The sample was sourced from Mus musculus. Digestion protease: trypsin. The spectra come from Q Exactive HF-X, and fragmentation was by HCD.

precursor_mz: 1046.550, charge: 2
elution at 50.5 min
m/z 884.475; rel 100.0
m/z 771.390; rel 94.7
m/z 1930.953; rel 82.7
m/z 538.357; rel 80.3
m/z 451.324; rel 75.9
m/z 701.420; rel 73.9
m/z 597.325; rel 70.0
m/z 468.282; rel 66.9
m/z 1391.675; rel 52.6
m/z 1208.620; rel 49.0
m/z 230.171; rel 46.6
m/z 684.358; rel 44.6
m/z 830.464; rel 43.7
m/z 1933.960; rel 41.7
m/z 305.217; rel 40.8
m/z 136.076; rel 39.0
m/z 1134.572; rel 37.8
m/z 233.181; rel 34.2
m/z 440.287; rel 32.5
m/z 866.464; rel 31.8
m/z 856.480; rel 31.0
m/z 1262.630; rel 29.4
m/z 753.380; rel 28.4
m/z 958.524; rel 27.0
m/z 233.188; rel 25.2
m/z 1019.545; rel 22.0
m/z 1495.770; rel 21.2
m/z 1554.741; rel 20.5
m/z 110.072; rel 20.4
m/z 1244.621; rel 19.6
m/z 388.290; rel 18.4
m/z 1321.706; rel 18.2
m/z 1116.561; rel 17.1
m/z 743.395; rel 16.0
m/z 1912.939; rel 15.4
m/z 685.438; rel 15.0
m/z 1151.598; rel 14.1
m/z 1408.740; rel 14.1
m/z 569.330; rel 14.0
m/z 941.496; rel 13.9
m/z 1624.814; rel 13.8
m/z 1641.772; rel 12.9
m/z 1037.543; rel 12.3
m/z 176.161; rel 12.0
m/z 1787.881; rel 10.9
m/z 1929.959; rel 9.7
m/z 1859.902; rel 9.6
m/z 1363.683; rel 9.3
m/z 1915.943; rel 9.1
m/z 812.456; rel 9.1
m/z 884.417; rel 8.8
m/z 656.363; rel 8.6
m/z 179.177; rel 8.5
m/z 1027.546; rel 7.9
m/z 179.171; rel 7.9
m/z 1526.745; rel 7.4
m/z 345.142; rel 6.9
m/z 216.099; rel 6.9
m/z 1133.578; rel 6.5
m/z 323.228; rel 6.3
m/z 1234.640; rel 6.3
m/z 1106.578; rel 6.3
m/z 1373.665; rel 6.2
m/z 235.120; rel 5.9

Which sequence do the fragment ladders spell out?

Precursor at m/z 1046.550 and 2+, hence neutral mass 2091.085 Da.

Take water plus a proton (19.018) as the start and read the y series from the C-terminus:
y1 451.324: +432.306 = K(+304.21)
y2 538.357: +87.033 = S
y3 701.420: +163.063 = Y
y4 830.464: +129.044 = E
y5 958.524: +128.060 = Q
y7 1208.620: +250.096 = possibly C + F, or S + Y
y8 1321.706: +113.086 = L/I
y9 1408.740: +87.034 = S
y10 1495.770: +87.030 = S
y11 1624.814: +129.044 = E
Last y ion to whole peptide (MH+): 467.28 = Y with the terminal +304.21

Start at 1.007 (a proton) and follow the b series from the N-terminus:
b1 468.282: +467.275 = Y with the terminal +304.21
b2 597.325: +129.043 = E
b3 684.358: +87.033 = S
b4 771.390: +87.032 = S
b5 884.475: +113.085 = L/I
b7 1134.572: +250.097 = possibly C + F, or S + Y
b8 1262.630: +128.058 = Q
b9 1391.675: +129.045 = E
b10 1554.741: +163.066 = Y
b11 1641.772: +87.031 = S
Step from the last b ion to MH+ less water: 432.31 = K(+304.21)

Sequence with mass gaps: [TMTpro]-YESSL[250.097]QEYSK[TMTpro]. Any L could be I.

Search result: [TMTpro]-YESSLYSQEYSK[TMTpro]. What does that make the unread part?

- YS: calculated 250.095, observed 250.097
The peptide's calculated mass is 2091.066 Da.

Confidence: 99%
Annotated peaks: {"imm. Y": 136.08, "internal-SQ": 216.10, "intact tag": 305.22, "internal-SQE": 345.14, "a1": 440.29, "y1": 451.32, "b1": 468.28, "y2": 538.36, "a2": 569.33, "b2": 597.33, "a3": 656.36, "b3": 684.36, "y3": 701.42, "a4": 743.40, "b4-H2O": 753.38, "b4": 771.39, "y4-H2O": 812.46, "y4": 830.46, "a5": 856.48, "b5-H2O": 866.46, "b5": 884.48, "y5-NH3": 941.50, "y5": 958.52, "y6-H2O": 1027.55, "parent-H2O++": 1037.54, "a7": 1106.58, "b7-H2O": 1116.56, "b7": 1134.57, "y7": 1208.62, "a8": 1234.64, "b8-H2O": 1244.62, "b8": 1262.63, "y8": 1321.71, "a9": 1363.68, "b9-H2O": 1373.67, "b9": 1391.68, "y9": 1408.74, "y10": 1495.77, "a10": 1526.75, "b10": 1554.74, "y11": 1624.81, "b11": 1641.77}